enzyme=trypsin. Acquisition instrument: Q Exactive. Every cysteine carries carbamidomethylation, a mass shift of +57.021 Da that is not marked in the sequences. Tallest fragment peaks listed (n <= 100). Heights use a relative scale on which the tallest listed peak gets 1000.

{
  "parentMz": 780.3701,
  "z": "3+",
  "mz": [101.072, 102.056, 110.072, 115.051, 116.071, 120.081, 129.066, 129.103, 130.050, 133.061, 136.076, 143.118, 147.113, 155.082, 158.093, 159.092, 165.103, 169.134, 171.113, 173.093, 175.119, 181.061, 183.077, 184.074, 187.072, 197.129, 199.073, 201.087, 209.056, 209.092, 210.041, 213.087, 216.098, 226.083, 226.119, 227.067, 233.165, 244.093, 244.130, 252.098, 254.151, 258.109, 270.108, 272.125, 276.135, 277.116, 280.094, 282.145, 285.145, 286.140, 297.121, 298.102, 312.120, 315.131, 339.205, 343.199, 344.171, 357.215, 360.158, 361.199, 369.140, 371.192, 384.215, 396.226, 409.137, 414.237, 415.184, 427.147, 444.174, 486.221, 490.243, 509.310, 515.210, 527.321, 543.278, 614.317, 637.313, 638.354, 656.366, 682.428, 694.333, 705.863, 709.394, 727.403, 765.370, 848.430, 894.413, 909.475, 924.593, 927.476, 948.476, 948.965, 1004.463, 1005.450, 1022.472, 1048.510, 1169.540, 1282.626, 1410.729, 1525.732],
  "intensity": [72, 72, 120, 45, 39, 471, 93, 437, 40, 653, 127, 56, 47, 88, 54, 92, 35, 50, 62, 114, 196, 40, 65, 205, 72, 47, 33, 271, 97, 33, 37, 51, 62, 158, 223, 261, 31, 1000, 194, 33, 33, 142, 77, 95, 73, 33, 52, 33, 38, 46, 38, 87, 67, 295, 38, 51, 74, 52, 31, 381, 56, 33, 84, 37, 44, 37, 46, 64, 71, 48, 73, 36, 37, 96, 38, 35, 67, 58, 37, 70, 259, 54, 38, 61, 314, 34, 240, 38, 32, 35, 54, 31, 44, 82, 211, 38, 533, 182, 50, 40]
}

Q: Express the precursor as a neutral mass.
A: 2338.088 Da, calculated as (m/z − 1.00728) × 3.

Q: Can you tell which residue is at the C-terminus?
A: The residue is arginine (R).

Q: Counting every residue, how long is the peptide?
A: 20 residues in total.

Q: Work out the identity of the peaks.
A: y1 at 175.12 | y2 at 361.20 | y3 at 490.24 | y4 at 637.31 | y5 at 694.33 | y6 at 765.37 | y7 at 894.41 | y8 at 1022.47 | y9 at 1169.54 | y10 at 1282.63 | y11 at 1410.73 | y11++ at 705.86 | y14++ at 848.43 | y16++ at 948.48 | y18++ at 1048.51 | b2 at 244.09 | b3 at 315.13 | b4 at 444.17 | b5 at 515.21 | y1-NH3 at 158.09 | y2-NH3 at 344.17 | y8-H2O at 1004.46 | y8-NH3 at 1005.45 | b2-H2O at 226.08 | b2-NH3 at 227.07 | b3-H2O at 297.12 | b3-NH3 at 298.10 | b4-NH3 at 427.15 | a2 at 216.10 | int AG at 129.07 | int GL-CO at 143.12 | int GL at 171.11 | int AE-CO at 173.09 | int AE-H2O at 183.08 | int EG at 187.07 | int AE at 201.09 | int DK at 244.13 | int QE at 258.11 | int AEA at 272.13 | int FQ at 276.14 | int GLD at 286.14 | int LDK at 357.22 | int AEGL at 371.19 | int GLDK at 414.24 | int EGLD at 415.18 | immonium Q at 101.07 | immonium E at 102.06 | immonium F at 120.08 | immonium W at 159.09

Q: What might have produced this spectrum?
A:
1. DQAEAEGLDKIFQEAGFEWR	0.99

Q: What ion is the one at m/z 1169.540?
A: The ion y9 accounts for m/z 1169.540: the last 9 residues (FQEAGFEWR), charge 1+.